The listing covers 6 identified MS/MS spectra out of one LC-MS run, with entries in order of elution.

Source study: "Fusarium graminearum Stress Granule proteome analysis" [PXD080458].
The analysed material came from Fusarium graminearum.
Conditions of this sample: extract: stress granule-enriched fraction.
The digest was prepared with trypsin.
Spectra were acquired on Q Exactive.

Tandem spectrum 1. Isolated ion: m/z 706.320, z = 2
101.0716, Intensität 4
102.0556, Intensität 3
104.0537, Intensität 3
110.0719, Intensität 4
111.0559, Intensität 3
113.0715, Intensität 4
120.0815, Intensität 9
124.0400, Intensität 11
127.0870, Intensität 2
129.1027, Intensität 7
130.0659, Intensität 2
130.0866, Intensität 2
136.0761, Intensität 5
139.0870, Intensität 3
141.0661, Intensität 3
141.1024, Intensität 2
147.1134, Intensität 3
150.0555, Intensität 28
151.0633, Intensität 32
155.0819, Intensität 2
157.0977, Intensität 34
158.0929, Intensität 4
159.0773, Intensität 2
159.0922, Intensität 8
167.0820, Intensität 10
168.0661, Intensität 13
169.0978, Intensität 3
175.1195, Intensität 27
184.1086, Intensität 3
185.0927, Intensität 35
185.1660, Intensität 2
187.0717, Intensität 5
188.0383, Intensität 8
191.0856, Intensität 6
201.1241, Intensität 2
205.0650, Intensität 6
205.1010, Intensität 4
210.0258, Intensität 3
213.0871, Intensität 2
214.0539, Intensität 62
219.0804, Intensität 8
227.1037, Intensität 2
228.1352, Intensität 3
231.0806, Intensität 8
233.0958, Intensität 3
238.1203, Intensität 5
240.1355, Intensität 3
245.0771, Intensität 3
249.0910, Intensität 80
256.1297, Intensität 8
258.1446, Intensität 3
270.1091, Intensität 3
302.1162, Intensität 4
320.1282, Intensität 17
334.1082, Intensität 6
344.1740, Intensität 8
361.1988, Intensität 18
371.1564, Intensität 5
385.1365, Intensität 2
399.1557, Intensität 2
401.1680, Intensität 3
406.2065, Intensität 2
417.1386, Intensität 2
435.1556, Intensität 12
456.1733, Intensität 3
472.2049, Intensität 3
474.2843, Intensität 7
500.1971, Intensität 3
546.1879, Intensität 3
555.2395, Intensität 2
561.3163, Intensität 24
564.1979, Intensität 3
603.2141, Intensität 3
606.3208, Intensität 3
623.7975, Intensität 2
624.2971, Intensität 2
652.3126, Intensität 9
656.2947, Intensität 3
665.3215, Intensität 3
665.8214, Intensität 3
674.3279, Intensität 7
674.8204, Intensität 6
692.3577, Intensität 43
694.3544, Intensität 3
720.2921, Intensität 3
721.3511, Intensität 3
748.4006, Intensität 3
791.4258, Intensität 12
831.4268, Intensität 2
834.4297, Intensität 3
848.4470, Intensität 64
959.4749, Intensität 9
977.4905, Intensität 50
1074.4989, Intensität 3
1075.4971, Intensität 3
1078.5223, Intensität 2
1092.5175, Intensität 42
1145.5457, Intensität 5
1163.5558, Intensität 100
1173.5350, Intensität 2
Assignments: 102.0556 -> E immonium; 104.0537 -> M immonium; 129.1027 -> internal GV-CO; 157.0977 -> internal GV; 158.0929 -> y1-NH3; 159.0773 -> internal AD-CO; 159.0922 -> W immonium; 175.1195 -> y1; 185.0927 -> b2-CH4SO; 187.0717 -> internal AD; 191.0856 -> internal M(+15.99)A-CO; 201.1241 -> internal SL; 219.0804 -> internal M(+15.99)A; 231.0806 -> b2-H2O; 245.0771 -> internal DE; 249.0910 -> b2; 256.1297 -> b3-CH4SO; 302.1162 -> b3-H2O; 320.1282 -> b3; 334.1082 -> internal M(+15.99)AD; 344.1740 -> y2-NH3; 361.1988 -> y2; 371.1564 -> b4-CH4SO; 401.1680 -> internal DEGV; 435.1556 -> b4; 474.2843 -> y3; 500.1971 -> b5-CH4SO; 546.1879 -> b5-H2O; 561.3163 -> y4; 564.1979 -> b5; 603.2141 -> b6-H2O; 656.2947 -> b7-CH4SO; 674.3279 -> prec-CH4SO 2+; 692.3577 -> y5; 720.2921 -> b7; 791.4258 -> y6; 831.4268 -> y7-NH3; 848.4470 -> y7; 959.4749 -> y8-H2O; 977.4905 -> y8; 1074.4989 -> y9-H2O; 1075.4971 -> y9-NH3; 1092.5175 -> y9; 1145.5457 -> y10-H2O; 1163.5558 -> y10; 1173.5350 -> b11-CH4SO
Candidate sequences:
* TM(+15.99)ADEGVMSLWR 0.99
Matched intensity: 69%
Bond coverage: 10 of 11
Precursor neutral mass: 1410.625 Da

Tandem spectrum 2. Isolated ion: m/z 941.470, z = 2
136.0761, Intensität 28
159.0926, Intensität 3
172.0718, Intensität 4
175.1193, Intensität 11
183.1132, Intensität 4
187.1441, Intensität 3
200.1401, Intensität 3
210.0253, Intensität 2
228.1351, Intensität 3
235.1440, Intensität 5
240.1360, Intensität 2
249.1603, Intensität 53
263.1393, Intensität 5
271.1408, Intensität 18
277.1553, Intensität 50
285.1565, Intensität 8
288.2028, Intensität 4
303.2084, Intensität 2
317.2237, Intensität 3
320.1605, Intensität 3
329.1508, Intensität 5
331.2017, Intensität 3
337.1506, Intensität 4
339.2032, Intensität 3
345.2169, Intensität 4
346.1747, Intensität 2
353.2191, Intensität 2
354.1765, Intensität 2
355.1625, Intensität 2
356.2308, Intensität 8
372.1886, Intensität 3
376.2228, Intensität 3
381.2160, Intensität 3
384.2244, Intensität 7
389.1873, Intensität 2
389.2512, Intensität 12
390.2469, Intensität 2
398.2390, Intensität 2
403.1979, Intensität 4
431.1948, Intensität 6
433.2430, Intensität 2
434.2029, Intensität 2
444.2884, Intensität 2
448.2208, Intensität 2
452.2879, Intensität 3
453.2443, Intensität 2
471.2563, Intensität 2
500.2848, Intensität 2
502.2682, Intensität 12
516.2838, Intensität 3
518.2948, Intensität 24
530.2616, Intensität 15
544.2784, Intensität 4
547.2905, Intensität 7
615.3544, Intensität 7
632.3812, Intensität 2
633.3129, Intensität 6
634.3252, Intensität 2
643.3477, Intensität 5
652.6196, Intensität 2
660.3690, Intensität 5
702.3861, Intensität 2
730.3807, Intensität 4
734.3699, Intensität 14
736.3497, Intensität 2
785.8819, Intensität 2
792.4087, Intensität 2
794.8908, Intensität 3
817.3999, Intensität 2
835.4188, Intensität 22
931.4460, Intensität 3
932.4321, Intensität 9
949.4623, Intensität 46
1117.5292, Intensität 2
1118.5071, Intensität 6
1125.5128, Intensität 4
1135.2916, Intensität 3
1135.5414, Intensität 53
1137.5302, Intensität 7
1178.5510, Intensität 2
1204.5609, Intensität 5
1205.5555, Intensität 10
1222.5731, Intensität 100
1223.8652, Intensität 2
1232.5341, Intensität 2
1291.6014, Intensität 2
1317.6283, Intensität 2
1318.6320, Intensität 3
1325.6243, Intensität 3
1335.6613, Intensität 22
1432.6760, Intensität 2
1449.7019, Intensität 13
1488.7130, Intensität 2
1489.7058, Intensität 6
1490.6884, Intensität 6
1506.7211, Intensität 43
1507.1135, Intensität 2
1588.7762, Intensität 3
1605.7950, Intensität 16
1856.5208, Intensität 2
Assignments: 136.0761 -> Y immonium; 159.0926 -> W immonium; 172.0718 -> internal GN; 175.1193 -> y1; 200.1401 -> internal NL-CO; 228.1351 -> internal NL; 235.1440 -> internal YV-CO; 249.1603 -> a2; 263.1393 -> internal YV; 271.1408 -> internal VGN; 277.1553 -> b2; 285.1565 -> internal GNL; 288.2028 -> y2; 320.1605 -> internal YVG; 372.1886 -> internal GNLS; 376.2228 -> b3; 384.2244 -> internal VGNL; 389.2512 -> y3; 433.2430 -> b4; 434.2029 -> internal YVGN; 500.2848 -> y4-H2O; 518.2948 -> y4; 530.2616 -> b5-NH3; 547.2905 -> b5; 632.3812 -> a6; 643.3477 -> b6-NH3; 660.3690 -> b6; 730.3807 -> b7-NH3; 734.3699 -> y6; 794.8908 -> y14-NH3 2+; 817.3999 -> y7-H2O; 835.4188 -> y7; 931.4460 -> y8-H2O; 932.4321 -> y8-NH3; 949.4623 -> y8; 1117.5292 -> y9-H2O; 1118.5071 -> y9-NH3; 1135.5414 -> y9; 1204.5609 -> y10-H2O; 1205.5555 -> y10-NH3; 1222.5731 -> y10; 1318.6320 -> y11-NH3; 1335.6613 -> y11; 1432.6760 -> y12-NH3; 1449.7019 -> y12; 1488.7130 -> y13-H2O; 1489.7058 -> y13-NH3; 1506.7211 -> y13; 1588.7762 -> y14-NH3; 1605.7950 -> y14
Candidate sequences:
* LYVGNLSWNTTDETLR 0.99
Matched intensity: 81%
Bond coverage: 13 of 15
Precursor neutral mass: 1880.925 Da

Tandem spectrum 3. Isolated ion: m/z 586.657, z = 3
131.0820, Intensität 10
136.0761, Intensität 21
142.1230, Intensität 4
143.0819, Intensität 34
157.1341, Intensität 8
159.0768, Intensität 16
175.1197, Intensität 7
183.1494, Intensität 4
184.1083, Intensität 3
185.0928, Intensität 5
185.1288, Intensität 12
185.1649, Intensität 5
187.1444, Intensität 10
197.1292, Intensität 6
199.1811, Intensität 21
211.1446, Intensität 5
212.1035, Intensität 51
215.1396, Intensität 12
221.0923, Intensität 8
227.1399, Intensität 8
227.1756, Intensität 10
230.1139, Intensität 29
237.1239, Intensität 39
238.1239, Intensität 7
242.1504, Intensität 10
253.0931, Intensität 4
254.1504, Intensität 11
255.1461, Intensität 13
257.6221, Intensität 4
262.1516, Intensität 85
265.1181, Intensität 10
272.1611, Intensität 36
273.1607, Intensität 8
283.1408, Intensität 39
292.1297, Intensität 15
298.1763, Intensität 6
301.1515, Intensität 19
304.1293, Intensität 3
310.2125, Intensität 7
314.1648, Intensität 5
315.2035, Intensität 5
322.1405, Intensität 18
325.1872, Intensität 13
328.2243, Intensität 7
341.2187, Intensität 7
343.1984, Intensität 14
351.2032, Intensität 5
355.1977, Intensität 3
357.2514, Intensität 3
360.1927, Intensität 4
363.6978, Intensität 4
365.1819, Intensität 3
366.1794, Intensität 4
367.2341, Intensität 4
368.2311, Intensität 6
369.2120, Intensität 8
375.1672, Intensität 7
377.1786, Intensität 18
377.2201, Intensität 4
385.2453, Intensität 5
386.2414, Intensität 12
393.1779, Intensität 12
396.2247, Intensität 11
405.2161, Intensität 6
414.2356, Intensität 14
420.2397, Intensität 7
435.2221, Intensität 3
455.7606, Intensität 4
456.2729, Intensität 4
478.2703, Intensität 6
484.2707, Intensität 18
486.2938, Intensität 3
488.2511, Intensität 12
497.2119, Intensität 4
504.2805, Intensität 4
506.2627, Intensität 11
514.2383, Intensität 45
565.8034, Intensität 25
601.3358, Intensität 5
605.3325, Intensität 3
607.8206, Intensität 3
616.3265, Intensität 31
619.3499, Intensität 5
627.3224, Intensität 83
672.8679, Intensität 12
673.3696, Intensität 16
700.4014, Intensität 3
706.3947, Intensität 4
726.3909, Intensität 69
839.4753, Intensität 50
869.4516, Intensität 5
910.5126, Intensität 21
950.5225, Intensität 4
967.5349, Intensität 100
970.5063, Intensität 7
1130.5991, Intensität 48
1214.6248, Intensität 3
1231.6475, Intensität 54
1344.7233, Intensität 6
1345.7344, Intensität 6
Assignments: 131.0820 -> internal AS-CO; 136.0761 -> Y immonium; 143.0819 -> b2; 157.1341 -> internal AL-CO; 159.0768 -> internal AS; 175.1197 -> y1; 185.1288 -> internal AL; 187.1444 -> internal IT-CO; 197.1292 -> internal IT-H2O; 199.1811 -> internal LI-CO; 212.1035 -> b3-H2O; 215.1396 -> internal IT; 221.0923 -> internal YG; 227.1756 -> internal LI; 230.1139 -> b3; 237.1239 -> internal TY-CO; 242.1504 -> internal GAL; 253.0931 -> internal HD; 254.1504 -> internal SAL-H2O; 257.6221 -> y4 2+; 262.1516 -> y2; 265.1181 -> internal TY; 272.1611 -> internal SAL; 283.1408 -> b4-H2O; 292.1297 -> internal YGA; 301.1515 -> b4; 304.1293 -> internal TYG-H2O; 310.2125 -> internal LIT-H2O; 314.1648 -> y5 2+; 322.1405 -> internal TYG; 328.2243 -> internal LIT; 341.2187 -> internal GALV; 343.1984 -> internal ASAL; 363.6978 -> y6 2+; 366.1794 -> internal LHD; 377.1786 -> y3; 385.2453 -> internal SALI; 386.2414 -> a5; 393.1779 -> internal TYGA; 396.2247 -> b5-H2O; 405.2161 -> internal YGAL; 414.2356 -> b5; 420.2397 -> y7 2+; 435.2221 -> internal ITYG; 455.7606 -> y8 2+; 484.2707 -> y9 2+; 497.2119 -> y4-NH3; 514.2383 -> y4; 565.8034 -> y10 2+; 616.3265 -> y11 2+; 627.3224 -> y5; 672.8679 -> y12 2+; 673.3696 -> y12 2+ isotope; 726.3909 -> y6; 839.4753 -> y7; 910.5126 -> y8; 967.5349 -> y9; 1130.5991 -> y10; 1214.6248 -> y11-NH3; 1231.6475 -> y11; 1344.7233 -> y12; 1345.7344 -> y12 isotope
Candidate sequences:
* AASALITYGALVLHDSR 0.99
Matched intensity: 86%
Bond coverage: 15 of 16
Precursor neutral mass: 1756.949 Da

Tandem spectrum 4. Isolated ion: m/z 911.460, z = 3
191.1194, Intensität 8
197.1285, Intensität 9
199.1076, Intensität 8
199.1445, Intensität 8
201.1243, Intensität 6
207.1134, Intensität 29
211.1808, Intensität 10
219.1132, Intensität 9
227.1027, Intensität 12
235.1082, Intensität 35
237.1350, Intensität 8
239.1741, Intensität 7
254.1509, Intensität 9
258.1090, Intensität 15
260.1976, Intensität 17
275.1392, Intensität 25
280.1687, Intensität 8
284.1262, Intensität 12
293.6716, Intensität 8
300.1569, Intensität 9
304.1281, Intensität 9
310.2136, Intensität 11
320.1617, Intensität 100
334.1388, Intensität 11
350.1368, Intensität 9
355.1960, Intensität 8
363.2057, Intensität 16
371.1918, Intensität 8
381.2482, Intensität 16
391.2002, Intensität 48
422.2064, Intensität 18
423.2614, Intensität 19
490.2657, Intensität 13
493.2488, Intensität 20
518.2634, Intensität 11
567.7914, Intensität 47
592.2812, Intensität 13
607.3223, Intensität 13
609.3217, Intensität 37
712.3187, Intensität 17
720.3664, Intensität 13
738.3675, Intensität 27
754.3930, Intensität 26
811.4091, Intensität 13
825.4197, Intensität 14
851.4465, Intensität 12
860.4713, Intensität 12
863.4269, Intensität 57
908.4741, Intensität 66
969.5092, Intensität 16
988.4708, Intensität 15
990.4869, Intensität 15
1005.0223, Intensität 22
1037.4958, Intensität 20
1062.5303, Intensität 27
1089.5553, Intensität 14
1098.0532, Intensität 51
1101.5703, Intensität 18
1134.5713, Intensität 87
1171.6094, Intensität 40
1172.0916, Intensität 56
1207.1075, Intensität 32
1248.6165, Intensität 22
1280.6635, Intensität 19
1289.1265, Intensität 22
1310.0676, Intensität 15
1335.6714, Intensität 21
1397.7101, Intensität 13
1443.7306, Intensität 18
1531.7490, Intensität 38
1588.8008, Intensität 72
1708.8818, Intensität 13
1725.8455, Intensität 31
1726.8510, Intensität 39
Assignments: 191.1194 -> internal AF-CO; 197.1285 -> internal PV; 199.1076 -> internal PE-CO; 207.1134 -> internal YA-CO; 219.1132 -> internal AF; 227.1027 -> internal PE; 235.1082 -> internal YA; 237.1350 -> internal VH; 254.1509 -> internal GPV; 258.1090 -> internal ADA; 260.1976 -> y2; 284.1262 -> internal PEG; 300.1569 -> internal DAL; 320.1617 -> b3; 334.1388 -> internal FAD; 350.1368 -> internal GEY; 363.2057 -> a4; 371.1918 -> internal ADAL; 391.2002 -> b4; 423.2614 -> y3; 567.7914 -> y10 2+; 609.3217 -> y5; 720.3664 -> y6-H2O; 738.3675 -> y6; 851.4465 -> y7; 863.4269 -> y16 2+; 908.4741 -> y8; 969.5092 -> y18 2+; 1005.0223 -> y19 2+; 1062.5303 -> b21 2+; 1089.5553 -> y21-NH3 2+; 1098.0532 -> y21 2+; 1134.5713 -> y10; 1171.6094 -> y22 2+; 1207.1075 -> y23 2+; 1248.6165 -> y11; 1280.6635 -> b13-H2O; 1397.7101 -> b14; 1531.7490 -> y14; 1588.8008 -> y15; 1725.8455 -> y16; 1726.8510 -> y16 isotope
Candidate sequences:
* GVYAFADALVHGPVSNPEGLEGEYLK 0.99
Matched intensity: 70%
Bond coverage: 17 of 25
Precursor neutral mass: 2731.358 Da

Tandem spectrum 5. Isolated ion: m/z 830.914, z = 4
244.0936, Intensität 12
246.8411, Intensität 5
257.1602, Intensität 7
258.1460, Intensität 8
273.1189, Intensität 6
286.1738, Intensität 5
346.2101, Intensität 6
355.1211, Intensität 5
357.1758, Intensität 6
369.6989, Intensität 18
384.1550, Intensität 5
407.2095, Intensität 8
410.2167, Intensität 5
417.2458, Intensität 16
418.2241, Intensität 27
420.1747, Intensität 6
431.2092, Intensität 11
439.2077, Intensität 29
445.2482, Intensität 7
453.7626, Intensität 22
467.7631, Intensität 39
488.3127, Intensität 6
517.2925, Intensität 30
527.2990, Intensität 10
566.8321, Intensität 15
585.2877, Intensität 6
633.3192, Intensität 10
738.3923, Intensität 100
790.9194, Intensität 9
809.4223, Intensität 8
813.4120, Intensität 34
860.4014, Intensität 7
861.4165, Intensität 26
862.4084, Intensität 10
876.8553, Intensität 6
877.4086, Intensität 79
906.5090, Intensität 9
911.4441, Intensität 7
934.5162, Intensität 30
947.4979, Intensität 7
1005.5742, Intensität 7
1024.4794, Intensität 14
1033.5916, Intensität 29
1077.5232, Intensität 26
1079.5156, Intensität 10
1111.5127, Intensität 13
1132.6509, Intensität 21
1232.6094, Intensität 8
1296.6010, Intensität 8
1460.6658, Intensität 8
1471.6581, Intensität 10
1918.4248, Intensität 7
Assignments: 244.0936 -> internal EN; 257.1602 -> y2-H2O; 258.1460 -> y2-NH3; 273.1189 -> internal GQS; 346.2101 -> y3; 357.1758 -> internal LEN; 369.6989 -> b7 2+; 407.2095 -> y8-CH4SO 2+; 417.2458 -> y4; 418.2241 -> b8 2+; 439.2077 -> y8 2+; 467.7631 -> b9 2+; 517.2925 -> b10 2+; 527.2990 -> b5; 566.8321 -> b11 2+; 633.3192 -> y6; 738.3923 -> b7; 809.4223 -> b15 2+; 813.4120 -> y8-CH4SO; 877.4086 -> y8; 934.5162 -> b9; 1024.4794 -> y9; 1033.5916 -> b10; 1111.5127 -> y10; 1132.6509 -> b11; 1296.6010 -> y12
Candidate sequences:
* AAIRDPNPVVVLENELMYGQSFPM(+15.99)SEAAQK 0.90
Matched intensity: 71%
Bond coverage: 14 of 29
Precursor neutral mass: 3319.627 Da

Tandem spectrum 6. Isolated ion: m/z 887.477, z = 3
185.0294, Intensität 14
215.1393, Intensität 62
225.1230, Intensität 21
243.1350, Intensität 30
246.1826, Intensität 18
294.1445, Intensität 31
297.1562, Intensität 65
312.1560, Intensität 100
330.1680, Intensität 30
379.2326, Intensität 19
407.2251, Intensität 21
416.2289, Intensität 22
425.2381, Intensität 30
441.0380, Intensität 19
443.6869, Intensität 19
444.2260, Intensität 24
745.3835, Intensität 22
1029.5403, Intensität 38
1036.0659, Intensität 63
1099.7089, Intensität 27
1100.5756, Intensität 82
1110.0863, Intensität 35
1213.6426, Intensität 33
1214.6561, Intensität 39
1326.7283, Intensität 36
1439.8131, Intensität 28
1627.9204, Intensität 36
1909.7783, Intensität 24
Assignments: 215.1393 -> a2; 225.1230 -> b2-H2O; 243.1350 -> b2; 246.1826 -> y2; 297.1562 -> internal PAQ; 312.1560 -> b3-H2O; 330.1680 -> b3; 425.2381 -> b4-H2O; 444.2260 -> internal FPAQ; 1029.5403 -> y8; 1036.0659 -> y18 2+; 1100.5756 -> y9; 1213.6426 -> y10; 1214.6561 -> y10 isotope; 1326.7283 -> y11; 1439.8131 -> y12; 1627.9204 -> y14
Candidate sequences:
* EISLFPAQFSTLLLAYDKTEFVK 0.90
Matched intensity: 74%
Bond coverage: 10 of 22
Precursor neutral mass: 2659.409 Da